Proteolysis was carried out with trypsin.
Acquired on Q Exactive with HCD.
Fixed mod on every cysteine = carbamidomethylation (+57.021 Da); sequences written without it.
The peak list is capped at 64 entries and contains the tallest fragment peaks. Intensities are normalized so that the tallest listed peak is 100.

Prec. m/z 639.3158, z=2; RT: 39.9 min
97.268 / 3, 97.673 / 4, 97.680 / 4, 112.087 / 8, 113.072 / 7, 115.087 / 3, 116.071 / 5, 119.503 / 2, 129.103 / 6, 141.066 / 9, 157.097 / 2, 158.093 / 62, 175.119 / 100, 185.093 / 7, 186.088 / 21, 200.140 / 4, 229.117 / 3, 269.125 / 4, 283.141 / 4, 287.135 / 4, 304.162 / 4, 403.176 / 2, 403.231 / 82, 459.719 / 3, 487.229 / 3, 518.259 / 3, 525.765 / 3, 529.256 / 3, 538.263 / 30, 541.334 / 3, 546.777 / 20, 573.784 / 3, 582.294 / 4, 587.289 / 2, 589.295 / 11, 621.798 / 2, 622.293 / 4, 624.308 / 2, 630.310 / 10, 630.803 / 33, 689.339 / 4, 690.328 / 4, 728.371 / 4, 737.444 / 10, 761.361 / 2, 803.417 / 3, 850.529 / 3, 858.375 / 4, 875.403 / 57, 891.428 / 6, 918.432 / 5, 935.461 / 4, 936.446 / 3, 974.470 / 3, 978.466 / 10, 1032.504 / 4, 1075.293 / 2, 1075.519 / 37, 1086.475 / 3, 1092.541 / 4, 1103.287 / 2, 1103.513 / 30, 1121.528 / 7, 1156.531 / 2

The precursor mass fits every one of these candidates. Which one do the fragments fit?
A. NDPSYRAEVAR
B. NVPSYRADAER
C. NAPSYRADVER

C. Counting the matched b and y ions gives 3 for A, 5 for B and 14 for C.

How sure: high, 99%
Ions assigned: 175.119 -> y1; 304.162 -> y2; 403.231 -> y3; 518.259 -> y4; 589.295 -> y5; 1092.541 -> y9; 546.777 -> y9^2+; 582.294 -> y10^2+; 186.088 -> b2; 283.141 -> b3; 689.339 -> b6; 875.403 -> b8; 974.470 -> b9; 1103.513 -> b10; 287.135 -> y2-17; 728.371 -> y6-17; 891.428 -> y7-17; 978.466 -> y8-17; 1075.519 -> y9-17; 538.263 -> y9-17^2+; 573.784 -> y10-17^2+; 858.375 -> b8-17; 158.093 -> a2; 630.310 -> precursor-18^2+; 630.803 -> precursor-17^2+; 157.097 -> internal PS-28; 185.093 -> internal PS; 229.117 -> internal VE; 112.087 -> immonium R-17